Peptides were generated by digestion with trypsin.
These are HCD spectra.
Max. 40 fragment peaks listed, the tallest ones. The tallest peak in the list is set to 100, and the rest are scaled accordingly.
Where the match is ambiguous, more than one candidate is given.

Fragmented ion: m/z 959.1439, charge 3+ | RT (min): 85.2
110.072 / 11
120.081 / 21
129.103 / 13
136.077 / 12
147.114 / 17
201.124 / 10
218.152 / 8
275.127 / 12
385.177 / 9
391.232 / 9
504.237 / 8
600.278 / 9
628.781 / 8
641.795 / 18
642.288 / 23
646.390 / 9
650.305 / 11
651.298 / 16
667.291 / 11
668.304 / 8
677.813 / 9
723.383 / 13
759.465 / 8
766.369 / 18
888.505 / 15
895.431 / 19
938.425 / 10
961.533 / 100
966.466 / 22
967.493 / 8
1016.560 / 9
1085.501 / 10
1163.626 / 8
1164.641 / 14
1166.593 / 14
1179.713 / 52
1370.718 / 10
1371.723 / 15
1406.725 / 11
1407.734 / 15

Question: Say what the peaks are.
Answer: 120.081 immonium F, 766.369 b6, 641.795 b11-NH3^2+, 147.114 y1, 1407.734 y12 isotope, 888.505 y8, 129.103 y1-H2O, 136.077 immonium Y, 275.127 b2, 667.291 b5, 650.305 b11^2+, 1406.725 y12, 110.072 immonium H, 201.124 y2-NH3, 646.390 y6, 385.177 b3-H2O, 1016.560 y9, 759.465 y7, 1163.626 y10, 218.152 y2, 504.237 b4

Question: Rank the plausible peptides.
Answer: HHQTYVNGFNTAVDQFQELSDLLAK (prob. 0.99)

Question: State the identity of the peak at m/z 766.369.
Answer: The m/z 766.369 peak is b6, meaning the first 6 residues (HHQTYV), charge 1+.